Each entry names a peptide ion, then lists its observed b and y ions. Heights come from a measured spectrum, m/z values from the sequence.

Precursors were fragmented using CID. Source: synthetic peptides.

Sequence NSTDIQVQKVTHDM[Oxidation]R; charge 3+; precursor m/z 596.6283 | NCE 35
793.90 | 100 y13 2+; 733.87 | 49 b13 2+; 743.38 | 42 y12 2+; 322.15 | 22 y2; 837.42 | 15 y14 2+; 685.86 | 12 y11 2+; 629.32 | 12 y10 2+; 574.24 | 11 y4;
565.29 | 10 y9 2+; 515.76 | 9 y8 2+; 202.08 | 7 b2; 675.29 | 6 y5; 418.16 | 5 b4; 531.24 | 5 b5; 557.30 | 5 b10 2+; 451.73 | 4 y7 2+;
774.36 | 3 y6; 287.62 | 2 y4 2+; 437.18 | 2 y3; 758.37 | 2 b7; 886.43 | 2 b8; 659.30 | 2 b6; 1014.52 | 2 b9; 676.35 | 1 b12 2+;
338.15 | 1 y5 2+; 387.68 | 1 y6 2+; 303.13 | 1 b3; 607.82 | 1 b11 2+; 175.12 | 1 y1; 219.09 | 1 y3 2+; 902.45 | 1 y7; 807.38 | 1 b14 2+;
1030.51 | 1 y8; 1370.72 | 1 y11; 1214.64 | 1 b11; 1257.64 | 1 y10; 1113.59 | 1 b10

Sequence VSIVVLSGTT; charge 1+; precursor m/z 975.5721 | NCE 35
856.51 | 100 b9; 611.41 | 47 b6; 755.47 | 46 b8; 698.44 | 30 b7; 498.33 | 20 b5; 478.25 | 19 y5; 577.32 | 19 y6; 399.26 | 10 b4;
676.39 | 8 y7; 300.19 | 3 b3; 789.47 | 3 y8; 365.17 | 1 y4; 278.13 | 1 y3; 876.50 | 1 y9

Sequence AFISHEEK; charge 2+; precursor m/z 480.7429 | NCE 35
742.37 | 100 y6; 629.29 | 94 y5; 371.69 | 59 y6 2+; 685.33 | 49 b6; 814.37 | 47 b7; 219.11 | 46 b2; 445.22 | 38 y7 2+; 332.20 | 30 b3;
542.26 | 27 y4; 276.16 | 25 y2; 147.11 | 11 y1; 419.23 | 10 b4; 405.20 | 8 y3; 556.29 | 8 b5; 343.17 | 4 b6 2+; 315.15 | 4 y5 2+;
889.44 | 2 y7

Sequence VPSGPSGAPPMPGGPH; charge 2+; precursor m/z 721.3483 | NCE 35
789.37 | 100 y8; 464.23 | 38 y5; 653.33 | 33 b8; 978.47 | 29 b11; 671.81 | 19 y15 2+; 1101.51 | 7 y12; 917.43 | 7 y10; 1245.57 | 7 y14;
1189.57 | 6 b14; 860.41 | 6 y9; 692.32 | 5 y7; 310.15 | 4 y3; 1132.55 | 4 b13; 579.77 | 4 y13 2+; 1158.54 | 4 y13; 551.26 | 3 y12 2+;
595.27 | 3 y6; 582.29 | 2 b7; 1004.46 | 2 y11; 367.17 | 2 y4; 253.13 | 2 y2; 623.29 | 2 y14 2+; 525.27 | 2 b6; 341.18 | 1 b4;
750.38 | 1 b9; 395.19 | 1 y8 2+; 1075.52 | 1 b12; 284.16 | 1 b3; 1286.62 | 1 b15; 847.43 | 1 b10; 438.23 | 1 b5; 1342.62 | 1 y15;
459.22 | 1 y10 2+